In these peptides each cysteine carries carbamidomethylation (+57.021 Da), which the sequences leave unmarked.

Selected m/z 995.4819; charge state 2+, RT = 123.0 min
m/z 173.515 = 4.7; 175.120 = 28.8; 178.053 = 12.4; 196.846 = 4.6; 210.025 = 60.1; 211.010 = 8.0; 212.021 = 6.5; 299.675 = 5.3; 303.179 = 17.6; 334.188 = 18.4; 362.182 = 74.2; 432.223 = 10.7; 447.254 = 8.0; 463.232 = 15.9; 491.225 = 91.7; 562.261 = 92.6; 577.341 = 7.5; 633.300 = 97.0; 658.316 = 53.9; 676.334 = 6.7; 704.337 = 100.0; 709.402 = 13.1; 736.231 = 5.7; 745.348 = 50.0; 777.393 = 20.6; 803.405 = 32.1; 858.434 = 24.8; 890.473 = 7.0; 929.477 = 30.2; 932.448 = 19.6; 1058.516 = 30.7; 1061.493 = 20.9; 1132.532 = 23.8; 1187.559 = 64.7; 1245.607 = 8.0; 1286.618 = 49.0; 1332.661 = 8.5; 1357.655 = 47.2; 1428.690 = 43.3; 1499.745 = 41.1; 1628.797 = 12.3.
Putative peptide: (-17.03)-QLHEAAAVEEALSPEEQR
Certainty: firm
Modified residues: cyclisation to pyroglutamate on the N-terminus
Chemical formula: C84H132N24O32
Calculated mass: 1988.9439 Da
Mass error: +2.7 ppm
Matched intensity: 87%
Neutral mass: 1988.949 Da
Peak identities: 175.120 (y1), 303.179 (y2), 334.188 (a3), 362.182 (b3), 432.223 (y3), 463.232 (a4), 491.225 (b4), 562.261 (b5), 633.300 (b6), 658.316 (y5), 704.337 (b7), 745.348 (y6), 803.405 (b8), 858.434 (y7), 929.477 (y8), 932.448 (b9), 1058.516 (y9), 1061.493 (b10), 1132.532 (b11), 1187.559 (y10), 1245.607 (b12), 1286.618 (y11), 1332.661 (b13), 1357.655 (y12), 1428.690 (y13), 1499.745 (y14), 1628.797 (y15)

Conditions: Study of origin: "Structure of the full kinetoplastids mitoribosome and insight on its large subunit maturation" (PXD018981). The study covers Leishmania tarentolae and Trypanosoma cruzi cruzi. The enzyme used for digestion was trypsin. Peptides were fragmented with HCD and the spectra were recorded on Q Exactive.